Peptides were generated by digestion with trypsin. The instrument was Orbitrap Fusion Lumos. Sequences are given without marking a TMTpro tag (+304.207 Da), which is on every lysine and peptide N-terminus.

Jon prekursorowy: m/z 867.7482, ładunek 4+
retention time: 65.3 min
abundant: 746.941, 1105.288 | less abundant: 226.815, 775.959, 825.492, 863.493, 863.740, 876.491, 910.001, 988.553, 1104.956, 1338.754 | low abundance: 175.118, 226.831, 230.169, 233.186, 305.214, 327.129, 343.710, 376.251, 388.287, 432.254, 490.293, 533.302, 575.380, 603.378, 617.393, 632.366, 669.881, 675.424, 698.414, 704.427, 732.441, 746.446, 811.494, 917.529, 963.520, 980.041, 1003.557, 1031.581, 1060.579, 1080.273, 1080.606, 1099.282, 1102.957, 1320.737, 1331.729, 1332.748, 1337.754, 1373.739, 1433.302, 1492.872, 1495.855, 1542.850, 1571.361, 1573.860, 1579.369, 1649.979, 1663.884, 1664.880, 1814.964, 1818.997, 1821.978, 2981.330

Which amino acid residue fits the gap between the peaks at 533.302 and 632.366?
With a residue mass of 99.068, valine (V) matches the gap of 99.064.

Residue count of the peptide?
Number of residues: 24.

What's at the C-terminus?
Arginine, symbol R.

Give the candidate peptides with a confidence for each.
  ANITVNKNSVPNDPKSPFVTSGIR (prob. 99%)

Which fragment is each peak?
y11^2	746.941
b13^2	988.553
b10^2	825.492
y14^2	910.001
precursor-NH3^4	863.493
b9^2	775.959
precursor-NH3^4 iso1	863.740
y8	876.491
y11	1492.872
y14	1818.997
y9	963.520
b8^2	732.441
b2	490.293
b3	603.378
b1	376.251
b4	704.427
b7^2	675.424
y1	175.118
b13-NH3^2	980.041
y5	533.302
b6	917.529
tag ion	305.214
y23^3	1031.581
a3	575.380
int PKS	617.393
y6	632.366
y4	432.254
y21^2	1433.302
y10^2	698.414
b10	1649.979
int PND	327.129

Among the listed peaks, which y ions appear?
y1, y4, y5, y6, y8, y9, y10, y11, y14, y21 and y23.